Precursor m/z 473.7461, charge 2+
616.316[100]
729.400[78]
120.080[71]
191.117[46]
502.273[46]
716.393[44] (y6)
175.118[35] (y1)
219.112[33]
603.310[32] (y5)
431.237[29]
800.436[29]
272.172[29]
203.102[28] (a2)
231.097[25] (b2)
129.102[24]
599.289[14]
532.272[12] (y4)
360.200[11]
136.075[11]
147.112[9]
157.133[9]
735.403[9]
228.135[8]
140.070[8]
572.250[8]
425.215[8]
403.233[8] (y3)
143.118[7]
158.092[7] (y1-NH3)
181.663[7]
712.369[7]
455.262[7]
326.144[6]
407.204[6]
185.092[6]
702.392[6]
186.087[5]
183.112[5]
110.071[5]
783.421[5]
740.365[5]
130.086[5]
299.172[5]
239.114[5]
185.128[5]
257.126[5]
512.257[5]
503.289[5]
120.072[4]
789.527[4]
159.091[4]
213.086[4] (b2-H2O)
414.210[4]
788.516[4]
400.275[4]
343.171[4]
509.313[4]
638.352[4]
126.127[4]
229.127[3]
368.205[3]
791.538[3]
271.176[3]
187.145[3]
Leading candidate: TELAELDR
Probability correct: 99%
Modified residues: none
Theoretical neutral mass: 945.4767 Da
Intensity explained: 21%
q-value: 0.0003
Protein's organism: Mycobacterium tuberculosis
Observed mass: 945.478 Da
Order not fixed by the main ion series: T1-E2, L6-D7

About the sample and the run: Taxonomy: Mycobacterium tuberculosis H37Rv. The protein sample was treated with trypsin for digestion. Spectrometer: Orbitrap Eclipse.